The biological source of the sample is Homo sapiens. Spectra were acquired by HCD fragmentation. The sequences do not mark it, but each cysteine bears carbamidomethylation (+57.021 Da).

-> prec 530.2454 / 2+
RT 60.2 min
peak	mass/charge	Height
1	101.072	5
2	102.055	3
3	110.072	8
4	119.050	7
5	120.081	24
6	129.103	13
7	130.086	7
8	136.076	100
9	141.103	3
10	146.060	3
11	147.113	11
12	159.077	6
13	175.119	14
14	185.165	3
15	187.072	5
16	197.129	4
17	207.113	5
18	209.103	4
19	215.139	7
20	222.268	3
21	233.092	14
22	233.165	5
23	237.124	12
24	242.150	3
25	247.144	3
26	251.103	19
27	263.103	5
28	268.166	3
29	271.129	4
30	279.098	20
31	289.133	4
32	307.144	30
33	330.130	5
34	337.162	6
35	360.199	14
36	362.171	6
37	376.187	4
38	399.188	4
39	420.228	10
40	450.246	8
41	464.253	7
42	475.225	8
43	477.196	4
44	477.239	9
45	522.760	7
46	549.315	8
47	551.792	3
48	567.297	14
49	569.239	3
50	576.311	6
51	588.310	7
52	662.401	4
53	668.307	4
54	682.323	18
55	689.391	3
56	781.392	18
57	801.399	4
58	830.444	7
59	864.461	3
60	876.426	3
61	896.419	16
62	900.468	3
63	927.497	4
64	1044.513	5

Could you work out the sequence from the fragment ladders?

The neutral mass calculated from the precursor m/z 530.2454 and charge 2+ is 1058.476 Da.

y ladder (C-terminus first), start = water + proton (19.018):
y1 147.113: +128.095 = K
y2 307.144: +160.031 = C(+57.02)
y3 420.228: +113.084 = L/I
y4 567.297: +147.069 = F
y5 682.323: +115.026 = D
y6 781.392: +99.069 = V
y7 896.419: +115.027 = D
What is left from the last y ion to MH+: 163.06 = Y

For the matched peptide, YDVDFLCK, the calculated mass is 1058.474 Da. Telling L from I takes more than these masses.

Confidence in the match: 99%
Annotation: 147.11 y1, 307.14 y2, 420.23 y3, 567.30 y4, 682.32 y5, 781.39 y6, 896.42 y7, 279.10 b2, 129.10 y1-H2O, 130.09 y1-NH3, 289.13 y2-H2O, 251.10 a2, 263.10 DF internal, 330.13 DVD internal, 362.17 VDF internal, 376.19 DFL internal, 477.20 DVDF internal, 120.08 imm F, 136.08 imm Y